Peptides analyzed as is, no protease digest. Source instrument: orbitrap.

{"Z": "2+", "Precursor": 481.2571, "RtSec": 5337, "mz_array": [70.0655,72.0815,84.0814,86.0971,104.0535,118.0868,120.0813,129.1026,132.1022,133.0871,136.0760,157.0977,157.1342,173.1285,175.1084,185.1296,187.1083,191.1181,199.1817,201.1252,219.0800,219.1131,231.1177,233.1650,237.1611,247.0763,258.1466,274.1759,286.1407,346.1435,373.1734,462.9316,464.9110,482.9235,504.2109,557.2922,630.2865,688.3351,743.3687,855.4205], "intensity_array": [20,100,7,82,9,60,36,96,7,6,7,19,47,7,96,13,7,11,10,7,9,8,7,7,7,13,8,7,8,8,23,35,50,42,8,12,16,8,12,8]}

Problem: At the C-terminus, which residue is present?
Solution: V, that is, valine.

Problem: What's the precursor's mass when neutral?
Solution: M = (m/z − 1.00728) × 2 = 960.500 Da.

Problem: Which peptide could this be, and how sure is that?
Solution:
* ALSGLDMVGV - 99%

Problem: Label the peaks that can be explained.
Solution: 118.0868 is y1, 175.1084 is y2, 274.1759 is y3, 185.1296 is b2, 557.2922 is b6, 688.3351 is b7, 157.0977 is y2-H2O, 157.1342 is a2, 173.1285 is internal-LS-CO, 201.1252 is internal-LS, 219.0800 is internal-DM-CO, 231.1177 is internal-MV, 247.0763 is internal-DM, 258.1466 is internal-LSG, 286.1407 is internal-GLD, 346.1435 is internal-DMV, 373.1734 is internal-SGLD, 72.0815 is immonium V, 86.0971 is immonium L/I, 104.0535 is immonium M